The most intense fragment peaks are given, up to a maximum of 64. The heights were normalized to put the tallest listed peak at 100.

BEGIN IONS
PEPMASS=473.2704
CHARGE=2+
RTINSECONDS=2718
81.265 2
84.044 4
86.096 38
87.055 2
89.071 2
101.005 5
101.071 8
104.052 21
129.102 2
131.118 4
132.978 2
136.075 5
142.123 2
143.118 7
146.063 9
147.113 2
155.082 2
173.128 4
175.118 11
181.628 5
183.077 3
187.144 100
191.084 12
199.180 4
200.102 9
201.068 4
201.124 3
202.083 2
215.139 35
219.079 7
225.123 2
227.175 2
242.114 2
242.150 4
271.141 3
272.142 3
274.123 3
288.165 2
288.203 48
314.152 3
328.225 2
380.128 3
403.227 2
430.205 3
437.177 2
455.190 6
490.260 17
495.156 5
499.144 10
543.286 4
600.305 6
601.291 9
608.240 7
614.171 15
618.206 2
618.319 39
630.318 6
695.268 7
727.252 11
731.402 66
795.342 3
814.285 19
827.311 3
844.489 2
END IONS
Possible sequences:
1) TLLQSDLR - 0.99
Modified residues: none
Elemental formula: C40H72N12O14
Bond coverage: 7 of 7
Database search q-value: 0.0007
Peptide ends: one end was not made by the enzyme
Order not fixed by the main ion series: none
Matched peaks: a2 = 187.144; y6 = 731.402; y2 = 288.203; y5 = 618.319; immonium L/I = 86.096; b2 = 215.139; y4 = 490.260; y1 = 175.118; y5-NH3 = 601.291; immonium Q = 101.071; y5-H2O = 600.305; internal LQ = 242.150; immonium Q-NH3 = 84.044; internal LL-CO = 199.180; internal LL = 227.175; y3 = 403.227; y7 = 844.489; b3 = 328.225

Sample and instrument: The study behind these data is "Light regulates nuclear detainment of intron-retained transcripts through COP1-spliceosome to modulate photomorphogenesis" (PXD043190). Sample: Arabidopsis thaliana. Recorded for this sample: genotype: DCS2 overexpression (YFP tag); treatment: immunoprecipitation bait DCS2 (YFP tag). enzyme=trypsin. How were the spectra acquired? On Orbitrap Fusion, using HCD.